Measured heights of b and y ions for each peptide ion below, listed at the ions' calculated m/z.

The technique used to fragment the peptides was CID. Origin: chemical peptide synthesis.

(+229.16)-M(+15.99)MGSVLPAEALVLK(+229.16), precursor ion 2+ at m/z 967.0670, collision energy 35
mass_to_charge=376.2757 | y=28 | ann=y1
mass_to_charge=377.2056 | y=7 | ann=b1
mass_to_charge=489.3598 | y=30 | ann=y2
mass_to_charge=508.2461 | y=5 | ann=b2
mass_to_charge=565.2676 | y=3 | ann=b3
mass_to_charge=588.4282 | y=26 | ann=y3
mass_to_charge=641.4208 | y=1 | ann=y10^2
mass_to_charge=652.2996 | y=9 | ann=b4
mass_to_charge=701.5123 | y=8 | ann=y4
mass_to_charge=751.3680 | y=26 | ann=b5
mass_to_charge=772.5494 | y=17 | ann=y5
mass_to_charge=864.4521 | y=67 | ann=b6
mass_to_charge=901.5920 | y=13 | ann=y6
mass_to_charge=972.6291 | y=2 | ann=y7
mass_to_charge=1032.5420 | y=4 | ann=b8
mass_to_charge=1069.6819 | y=100 | ann=y8
mass_to_charge=1161.5846 | y=8 | ann=b9
mass_to_charge=1182.7659 | y=39 | ann=y9
mass_to_charge=1232.6217 | y=6 | ann=b10
mass_to_charge=1281.8344 | y=13 | ann=y10
mass_to_charge=1345.7057 | y=14 | ann=b11
mass_to_charge=1368.8663 | y=4 | ann=y11
mass_to_charge=1425.8878 | y=11 | ann=y12
mass_to_charge=1444.7742 | y=18 | ann=b12
mass_to_charge=1556.9283 | y=11 | ann=y13
mass_to_charge=1557.8582 | y=20 | ann=b13

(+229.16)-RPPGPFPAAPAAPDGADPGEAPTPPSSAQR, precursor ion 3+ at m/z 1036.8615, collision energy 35
mass_to_charge=371.6957 | y=1 | ann=y7^2
mass_to_charge=386.2713 | y=2 | ann=b1
mass_to_charge=525.3083 | y=2 | ann=b8^2
mass_to_charge=560.8269 | y=4 | ann=b9^2
mass_to_charge=609.3533 | y=1 | ann=b10^2
mass_to_charge=645.3315 | y=8 | ann=y6
mass_to_charge=647.8229 | y=6 | ann=y13^2
mass_to_charge=680.3904 | y=11 | ann=b12^2
mass_to_charge=742.3842 | y=13 | ann=y7
mass_to_charge=786.4302 | y=47 | ann=b14^2
mass_to_charge=814.9410 | y=2 | ann=b15^2
mass_to_charge=843.4319 | y=2 | ann=y8
mass_to_charge=850.4595 | y=5 | ann=b16^2
mass_to_charge=875.4056 | y=5 | ann=y18^2
mass_to_charge=881.5195 | y=3 | ann=b6
mass_to_charge=907.9730 | y=100 | ann=b17^2
mass_to_charge=910.9241 | y=3 | ann=y19^2
mass_to_charge=940.4847 | y=24 | ann=y9
mass_to_charge=956.4994 | y=1 | ann=b18^2
mass_to_charge=978.5723 | y=1 | ann=b7
mass_to_charge=985.0101 | y=2 | ann=b19^2
mass_to_charge=994.9691 | y=5 | ann=y21^2
mass_to_charge=1011.5218 | y=13 | ann=y10
mass_to_charge=1049.6094 | y=13 | ann=b8
mass_to_charge=1085.0499 | y=19 | ann=b21^2
mass_to_charge=1120.6465 | y=9 | ann=b9
mass_to_charge=1140.5643 | y=2 | ann=y11
mass_to_charge=1184.1002 | y=6 | ann=b23^2
mass_to_charge=1197.5858 | y=2 | ann=y12
mass_to_charge=1288.7363 | y=3 | ann=b11
mass_to_charge=1294.6385 | y=72 | ann=y13
mass_to_charge=1359.7734 | y=10 | ann=b12
mass_to_charge=1362.1566 | y=7 | ann=y29^2
mass_to_charge=1409.6655 | y=3 | ann=y14
mass_to_charge=1467.7328 | y=3 | ann=b29^2
mass_to_charge=1537.7241 | y=12 | ann=y16
mass_to_charge=1571.8531 | y=2 | ann=b14
mass_to_charge=1699.9117 | y=2 | ann=b16
mass_to_charge=1749.8038 | y=5 | ann=y18
mass_to_charge=1814.9387 | y=7 | ann=b17
mass_to_charge=1988.9308 | y=1 | ann=y21

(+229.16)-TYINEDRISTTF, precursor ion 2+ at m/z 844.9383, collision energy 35
mass_to_charge=267.1339 | y=1 | ann=y2
mass_to_charge=331.2179 | y=12 | ann=b1
mass_to_charge=368.1816 | y=1 | ann=y3
mass_to_charge=455.2137 | y=2 | ann=y4
mass_to_charge=494.2812 | y=23 | ann=b2
mass_to_charge=561.2931 | y=23 | ann=b7^2
mass_to_charge=568.2977 | y=1 | ann=y5
mass_to_charge=607.3653 | y=23 | ann=b3
mass_to_charge=617.8351 | y=5 | ann=b8^2
mass_to_charge=661.3511 | y=13 | ann=b9^2
mass_to_charge=679.8329 | y=4 | ann=y11^2
mass_to_charge=711.8749 | y=15 | ann=b10^2
mass_to_charge=721.4082 | y=19 | ann=b4
mass_to_charge=724.3988 | y=100 | ann=y6
mass_to_charge=762.3988 | y=40 | ann=b11^2
mass_to_charge=839.4258 | y=9 | ann=y7
mass_to_charge=850.4508 | y=15 | ann=b5
mass_to_charge=965.4777 | y=81 | ann=b6
mass_to_charge=968.4683 | y=7 | ann=y8
mass_to_charge=1082.5112 | y=27 | ann=y9
mass_to_charge=1121.5789 | y=3 | ann=b7
mass_to_charge=1195.5953 | y=18 | ann=y10
mass_to_charge=1234.6630 | y=2 | ann=b8
mass_to_charge=1321.6949 | y=2 | ann=b9
mass_to_charge=1358.6587 | y=24 | ann=y11

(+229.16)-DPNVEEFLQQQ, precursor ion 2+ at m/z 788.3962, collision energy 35
mass_to_charge=275.1350 | y=8 | ann=y2
mass_to_charge=345.1971 | y=29 | ann=b1
mass_to_charge=403.1936 | y=12 | ann=y3
mass_to_charge=516.2776 | y=8 | ann=y4
mass_to_charge=556.2928 | y=6 | ann=b3
mass_to_charge=655.3613 | y=47 | ann=b4
mass_to_charge=663.3461 | y=14 | ann=y5
mass_to_charge=913.4465 | y=61 | ann=b6
mass_to_charge=921.4312 | y=18 | ann=y7
mass_to_charge=1020.4996 | y=2 | ann=y8
mass_to_charge=1060.5149 | y=59 | ann=b7
mass_to_charge=1173.5989 | y=100 | ann=b8
mass_to_charge=1231.5953 | y=16 | ann=y10
mass_to_charge=1301.6575 | y=78 | ann=b9
mass_to_charge=1429.7161 | y=8 | ann=b10

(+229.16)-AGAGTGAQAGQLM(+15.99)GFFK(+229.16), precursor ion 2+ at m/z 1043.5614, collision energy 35
mass_to_charge=376.2757 | y=33 | ann=y1
mass_to_charge=523.3442 | y=67 | ann=y2
mass_to_charge=715.3936 | y=67 | ann=b7
mass_to_charge=727.4340 | y=100 | ann=y4
mass_to_charge=843.4522 | y=100 | ann=b8
mass_to_charge=874.4694 | y=33 | ann=y5
mass_to_charge=914.4893 | y=100 | ann=b9
mass_to_charge=971.5108 | y=33 | ann=b10
mass_to_charge=1099.5693 | y=100 | ann=b11
mass_to_charge=1172.6335 | y=67 | ann=y8
mass_to_charge=1212.6534 | y=100 | ann=b12
mass_to_charge=1243.6707 | y=33 | ann=y9
mass_to_charge=1499.7878 | y=67 | ann=y12

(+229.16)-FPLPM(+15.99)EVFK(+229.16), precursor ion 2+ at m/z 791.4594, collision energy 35
mass_to_charge=376.2757 | y=19 | ann=y1
mass_to_charge=377.2386 | y=84 | ann=b1
mass_to_charge=474.2914 | y=6 | ann=b2
mass_to_charge=498.2753 | y=40 | ann=y6^2
mass_to_charge=523.3442 | y=20 | ann=y2
mass_to_charge=554.8173 | y=1 | ann=y7^2
mass_to_charge=587.3754 | y=47 | ann=b3
mass_to_charge=603.3437 | y=20 | ann=y8^2
mass_to_charge=622.4125 | y=14 | ann=y3
mass_to_charge=684.4282 | y=1 | ann=b4
mass_to_charge=751.4551 | y=10 | ann=y4
mass_to_charge=831.4636 | y=2 | ann=b5
mass_to_charge=898.4905 | y=1 | ann=y5
mass_to_charge=960.5062 | y=6 | ann=b6
mass_to_charge=995.5433 | y=43 | ann=y6
mass_to_charge=1059.5746 | y=6 | ann=b7
mass_to_charge=1108.6274 | y=3 | ann=y7
mass_to_charge=1205.6802 | y=100 | ann=y8
mass_to_charge=1206.6431 | y=45 | ann=b8

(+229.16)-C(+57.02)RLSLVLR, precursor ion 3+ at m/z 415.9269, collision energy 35
mass_to_charge=175.1190 | y=37 | ann=y1
mass_to_charge=250.6814 | y=1 | ann=y4^2
mass_to_charge=273.6546 | y=47 | ann=b2^2
mass_to_charge=288.2030 | y=17 | ann=y2
mass_to_charge=330.1967 | y=5 | ann=b3^2
mass_to_charge=350.7394 | y=1 | ann=y6^2
mass_to_charge=373.7127 | y=13 | ann=b4^2
mass_to_charge=387.2714 | y=45 | ann=y3
mass_to_charge=390.2009 | y=18 | ann=b1
mass_to_charge=428.7900 | y=3 | ann=y7^2
mass_to_charge=430.2547 | y=33 | ann=b5^2
mass_to_charge=479.7889 | y=100 | ann=b6^2
mass_to_charge=500.3555 | y=37 | ann=y4
mass_to_charge=536.3309 | y=99 | ann=b7^2
mass_to_charge=546.3019 | y=28 | ann=b2
mass_to_charge=587.3875 | y=38 | ann=y5
mass_to_charge=700.4716 | y=20 | ann=y6
mass_to_charge=859.5021 | y=4 | ann=b5
mass_to_charge=958.5706 | y=8 | ann=b6

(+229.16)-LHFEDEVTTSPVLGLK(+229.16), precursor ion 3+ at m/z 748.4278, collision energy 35
mass_to_charge=376.2757 | y=23 | ann=y1
mass_to_charge=428.2969 | y=21 | ann=y6^2
mass_to_charge=436.2292 | y=1 | ann=b5^2
mass_to_charge=471.8129 | y=3 | ann=y7^2
mass_to_charge=480.3132 | y=2 | ann=b2
mass_to_charge=489.3598 | y=20 | ann=y2
mass_to_charge=500.7505 | y=10 | ann=b6^2
mass_to_charge=522.3367 | y=1 | ann=y8^2
mass_to_charge=546.3813 | y=82 | ann=y3
mass_to_charge=550.2847 | y=17 | ann=b7^2
mass_to_charge=572.8606 | y=2 | ann=y9^2
mass_to_charge=600.8085 | y=17 | ann=b8^2
mass_to_charge=651.3324 | y=5 | ann=b9^2
mass_to_charge=659.4653 | y=23 | ann=y4
mass_to_charge=686.9161 | y=25 | ann=y11^2
mass_to_charge=694.8484 | y=17 | ann=b10^2
mass_to_charge=758.5338 | y=4 | ann=y5
mass_to_charge=792.9090 | y=54 | ann=b12^2
mass_to_charge=849.4510 | y=100 | ann=b13^2
mass_to_charge=855.5865 | y=68 | ann=y6
mass_to_charge=871.4511 | y=1 | ann=b5
mass_to_charge=877.9617 | y=49 | ann=b14^2
mass_to_charge=934.5038 | y=37 | ann=b15^2
mass_to_charge=942.6185 | y=13 | ann=y7
mass_to_charge=1000.4937 | y=2 | ann=b6
mass_to_charge=1043.6663 | y=7 | ann=y8
mass_to_charge=1099.5621 | y=7 | ann=b7
mass_to_charge=1144.7139 | y=3 | ann=y9
mass_to_charge=1200.6099 | y=3 | ann=b8
mass_to_charge=1301.6575 | y=3 | ann=b9
mass_to_charge=1388.6896 | y=8 | ann=b10

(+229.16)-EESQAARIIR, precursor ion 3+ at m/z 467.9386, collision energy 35
mass_to_charge=175.1190 | y=25 | ann=y1
mass_to_charge=201.1472 | y=1 | ann=y3^2
mass_to_charge=279.1977 | y=8 | ann=y4^2
mass_to_charge=288.2030 | y=9 | ann=y2
mass_to_charge=314.7163 | y=3 | ann=y5^2
mass_to_charge=350.2348 | y=6 | ann=y6^2
mass_to_charge=359.2128 | y=10 | ann=b1
mass_to_charge=401.2871 | y=16 | ann=y3
mass_to_charge=414.2641 | y=4 | ann=y7^2
mass_to_charge=457.7802 | y=100 | ann=y8^2
mass_to_charge=488.2554 | y=51 | ann=b2
mass_to_charge=501.2643 | y=36 | ann=b7^2
mass_to_charge=522.3015 | y=32 | ann=y9^2
mass_to_charge=557.3882 | y=48 | ann=y4
mass_to_charge=575.2874 | y=19 | ann=b3
mass_to_charge=614.3484 | y=96 | ann=b9^2
mass_to_charge=628.4253 | y=1 | ann=y5
mass_to_charge=703.3460 | y=17 | ann=b4
mass_to_charge=774.3831 | y=7 | ann=b5
mass_to_charge=845.4202 | y=2 | ann=b6

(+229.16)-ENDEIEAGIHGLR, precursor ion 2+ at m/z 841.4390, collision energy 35
mass_to_charge=345.2245 | y=5 | ann=y3
mass_to_charge=359.2128 | y=10 | ann=b1
mass_to_charge=473.2557 | y=7 | ann=b2
mass_to_charge=482.2834 | y=10 | ann=y4
mass_to_charge=483.2800 | y=1 | ann=y9^2
mass_to_charge=588.2827 | y=100 | ann=b3
mass_to_charge=595.3674 | y=3 | ann=y5
mass_to_charge=652.3889 | y=14 | ann=y6
mass_to_charge=662.3362 | y=2 | ann=y12^2
mass_to_charge=669.3304 | y=13 | ann=b10^2
mass_to_charge=697.8411 | y=21 | ann=b11^2
mass_to_charge=717.3253 | y=23 | ann=b4
mass_to_charge=723.4260 | y=42 | ann=y7
mass_to_charge=754.3831 | y=14 | ann=b12^2
mass_to_charge=830.4093 | y=10 | ann=b5
mass_to_charge=852.4686 | y=11 | ann=y8
mass_to_charge=959.4519 | y=36 | ann=b6
mass_to_charge=965.5527 | y=20 | ann=y9
mass_to_charge=1030.4890 | y=8 | ann=b7
mass_to_charge=1087.5105 | y=10 | ann=b8
mass_to_charge=1094.5953 | y=80 | ann=y10
mass_to_charge=1200.5946 | y=18 | ann=b9
mass_to_charge=1209.6222 | y=7 | ann=y11
mass_to_charge=1323.6652 | y=16 | ann=y12
mass_to_charge=1337.6534 | y=7 | ann=b10
mass_to_charge=1394.6749 | y=2 | ann=b11
mass_to_charge=1507.7590 | y=13 | ann=b12

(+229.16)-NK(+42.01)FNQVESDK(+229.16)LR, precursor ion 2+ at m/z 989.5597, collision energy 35
mass_to_charge=344.2131 | y=7 | ann=b1
mass_to_charge=488.7849 | y=4 | ann=y6^2
mass_to_charge=514.3187 | y=19 | ann=b2
mass_to_charge=645.4609 | y=100 | ann=y3
mass_to_charge=659.3698 | y=2 | ann=y9^2
mass_to_charge=661.3871 | y=16 | ann=b3
mass_to_charge=732.9041 | y=1 | ann=y10^2
mass_to_charge=760.4879 | y=6 | ann=y4
mass_to_charge=775.4300 | y=20 | ann=b4
mass_to_charge=817.9568 | y=5 | ann=y11^2
mass_to_charge=845.9619 | y=8 | ann=b10^2
mass_to_charge=847.5199 | y=45 | ann=y5
mass_to_charge=902.5039 | y=30 | ann=b11^2
mass_to_charge=903.4886 | y=37 | ann=b5
mass_to_charge=976.5625 | y=12 | ann=y6
mass_to_charge=1002.5570 | y=15 | ann=b6
mass_to_charge=1075.6309 | y=16 | ann=y7
mass_to_charge=1131.5996 | y=35 | ann=b7
mass_to_charge=1203.6895 | y=8 | ann=y8
mass_to_charge=1218.6316 | y=5 | ann=b8
mass_to_charge=1317.7324 | y=29 | ann=y9
mass_to_charge=1333.6586 | y=79 | ann=b9
mass_to_charge=1464.8008 | y=17 | ann=y10
mass_to_charge=1634.9064 | y=7 | ann=y11
mass_to_charge=1690.9165 | y=3 | ann=b10
mass_to_charge=1804.0005 | y=13 | ann=b11

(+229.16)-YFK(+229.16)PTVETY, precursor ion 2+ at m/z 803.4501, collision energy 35
mass_to_charge=283.1288 | y=1 | ann=y2
mass_to_charge=393.2336 | y=8 | ann=b1
mass_to_charge=497.8099 | y=1 | ann=b4^2
mass_to_charge=533.8027 | y=5 | ann=y7^2
mass_to_charge=540.3019 | y=6 | ann=b2
mass_to_charge=548.3338 | y=17 | ann=b5^2
mass_to_charge=597.8680 | y=31 | ann=b6^2
mass_to_charge=662.3893 | y=100 | ann=b7^2
mass_to_charge=709.3403 | y=8 | ann=y6
mass_to_charge=712.9131 | y=54 | ann=b8^2
mass_to_charge=897.5599 | y=22 | ann=b3
mass_to_charge=1066.5981 | y=8 | ann=y7
mass_to_charge=1095.6603 | y=2 | ann=b5
mass_to_charge=1194.7288 | y=3 | ann=b6
mass_to_charge=1213.6666 | y=11 | ann=y8
mass_to_charge=1323.7712 | y=3 | ann=b7